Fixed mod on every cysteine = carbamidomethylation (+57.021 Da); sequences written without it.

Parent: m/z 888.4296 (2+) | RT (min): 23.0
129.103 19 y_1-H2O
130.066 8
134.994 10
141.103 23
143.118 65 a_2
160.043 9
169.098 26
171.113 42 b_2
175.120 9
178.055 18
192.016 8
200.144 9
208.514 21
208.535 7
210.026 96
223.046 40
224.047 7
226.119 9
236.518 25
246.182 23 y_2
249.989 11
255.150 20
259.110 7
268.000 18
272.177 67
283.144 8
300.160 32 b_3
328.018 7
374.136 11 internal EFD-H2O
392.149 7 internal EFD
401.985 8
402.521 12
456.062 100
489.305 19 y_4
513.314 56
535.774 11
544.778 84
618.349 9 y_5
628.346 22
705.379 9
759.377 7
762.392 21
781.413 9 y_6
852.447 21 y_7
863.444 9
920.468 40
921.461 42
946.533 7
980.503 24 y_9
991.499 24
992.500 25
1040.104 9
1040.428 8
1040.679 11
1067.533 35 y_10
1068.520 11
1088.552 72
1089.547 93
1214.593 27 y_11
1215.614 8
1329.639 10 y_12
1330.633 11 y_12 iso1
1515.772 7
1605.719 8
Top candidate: GIEFDFSGAAYEKDVK
ID confidence: very strong, 99%
Modifications: none; Monoisotopic mass: 1774.8414 Da; Mass error: +1.8 ppm; Matched intensity: 24%; Bond coverage: 11 of 15; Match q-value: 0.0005

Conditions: The proteins had been digested by trypsin. Fragment spectra were generated by HCD and measured on Q Exactive HF.